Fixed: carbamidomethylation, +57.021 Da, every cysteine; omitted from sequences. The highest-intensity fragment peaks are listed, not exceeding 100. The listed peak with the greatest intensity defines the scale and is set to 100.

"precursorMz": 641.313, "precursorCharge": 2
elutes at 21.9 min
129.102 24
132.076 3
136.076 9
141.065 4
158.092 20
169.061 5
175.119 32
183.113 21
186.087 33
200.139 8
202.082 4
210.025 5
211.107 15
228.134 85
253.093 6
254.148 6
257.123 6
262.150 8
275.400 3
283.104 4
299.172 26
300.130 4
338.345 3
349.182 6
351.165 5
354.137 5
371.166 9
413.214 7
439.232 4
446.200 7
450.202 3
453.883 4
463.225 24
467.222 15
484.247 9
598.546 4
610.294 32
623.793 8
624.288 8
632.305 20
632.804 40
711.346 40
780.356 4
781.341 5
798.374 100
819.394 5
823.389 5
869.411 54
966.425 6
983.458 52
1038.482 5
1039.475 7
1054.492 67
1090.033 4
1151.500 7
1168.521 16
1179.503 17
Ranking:
1. INANASTFNSSR: 99%
Modified residues: none; Formula: C52H84N18O20; Matched intensity: 80%; Backbone bonds with an ion: 10 of 11; Protein: Nuclear pore complex protein DDB_G0274915 (DDB_G0274915, Q555D2); Location: 258-269; Protein's organism: Dictyostelium discoideum; Measured neutral mass: 1280.611 Da; Order taken from the database: I1-N2
Peak assignments:
| m/z | ion |
|---|---|
| 175.119 | y1 |
| 262.150 | y2 |
| 349.182 | y3 |
| 463.225 | y4 |
| 610.294 | y5 |
| 711.346 | y6 |
| 798.374 | y7 |
| 869.411 | y8 |
| 983.458 | y9 |
| 1054.492 | y10 |
| 228.134 | b2 |
| 299.172 | b3 |
| 413.214 | b4 |
| 484.247 | b5 |
| 819.394 | b8 |
| 158.092 | y1-NH3 |
| 446.200 | y4-NH3 |
| 780.356 | y7-H2O |
| 781.341 | y7-NH3 |
| 966.425 | y9-NH3 |
| 1151.500 | y11-NH3 |
| 211.107 | b2-NH3 |
| 467.222 | b5-NH3 |
| 200.139 | a2 |
| 632.305 | precursor-H2O^2 |
| 632.804 | precursor-NH3^2 |
| 186.087 | int(NA) |
| 202.082 | int(NS) |
| 257.123 | int(ANA) |
| 300.130 | int(NAN) |
| 371.166 | int(NANA) |

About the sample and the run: Derived from Dictyostelium discoideum. O-fucosylated proteins of Dictyostelium discoideum slugs were captured by immunoprecipitation with anti-O-Ser-fucose antibodies. Wild-type AX3 was compared with a spy knockout lacking the O-fucosyltransferase, using three biological replicates with three technical replicates each. Recorded for this sample: strain: AX3; genotype: wild type; treatment: immunoprecipitation with anti-O-Ser-fucose antibody; extract: anti-FOS immunoprecipitate. Enzymatic digestion was performed using trypsin. Spectra were acquired by HCD fragmentation; the instrument was Q Exactive Plus.